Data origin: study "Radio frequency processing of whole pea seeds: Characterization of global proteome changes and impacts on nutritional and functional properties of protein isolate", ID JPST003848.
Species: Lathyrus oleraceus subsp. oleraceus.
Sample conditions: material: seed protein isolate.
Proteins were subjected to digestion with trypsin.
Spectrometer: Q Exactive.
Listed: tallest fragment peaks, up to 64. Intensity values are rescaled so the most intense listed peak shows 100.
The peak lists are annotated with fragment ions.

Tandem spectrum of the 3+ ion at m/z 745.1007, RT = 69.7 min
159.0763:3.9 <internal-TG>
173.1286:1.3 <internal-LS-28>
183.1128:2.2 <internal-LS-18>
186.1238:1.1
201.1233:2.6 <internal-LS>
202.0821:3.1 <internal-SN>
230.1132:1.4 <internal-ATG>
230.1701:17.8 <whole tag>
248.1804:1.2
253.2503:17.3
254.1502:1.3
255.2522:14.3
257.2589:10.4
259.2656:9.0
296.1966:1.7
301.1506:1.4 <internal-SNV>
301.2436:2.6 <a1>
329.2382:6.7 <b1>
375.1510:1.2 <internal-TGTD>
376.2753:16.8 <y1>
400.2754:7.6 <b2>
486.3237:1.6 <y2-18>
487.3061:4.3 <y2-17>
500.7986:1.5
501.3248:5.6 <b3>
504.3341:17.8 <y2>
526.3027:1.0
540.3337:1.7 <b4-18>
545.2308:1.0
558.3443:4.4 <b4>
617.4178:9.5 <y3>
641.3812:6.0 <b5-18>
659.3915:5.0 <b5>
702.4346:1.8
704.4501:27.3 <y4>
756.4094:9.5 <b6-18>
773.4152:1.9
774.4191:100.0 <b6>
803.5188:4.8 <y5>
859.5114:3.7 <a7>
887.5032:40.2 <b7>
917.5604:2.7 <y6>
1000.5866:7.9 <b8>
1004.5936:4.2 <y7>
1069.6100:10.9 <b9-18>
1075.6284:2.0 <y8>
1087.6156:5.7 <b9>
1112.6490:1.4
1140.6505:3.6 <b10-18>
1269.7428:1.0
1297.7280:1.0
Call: (tmt)-VATGTDILSAASNVSLQK(tmt)
Probability: 0.99
Elemental formula: C91[13C]8H171N23[15N]2O32 | Monoisotopic mass: 2232.2731 Da | Mass error: +3.2 ppm | Share of listed intensity explained: 84% | Observed mass: 2232.280 Da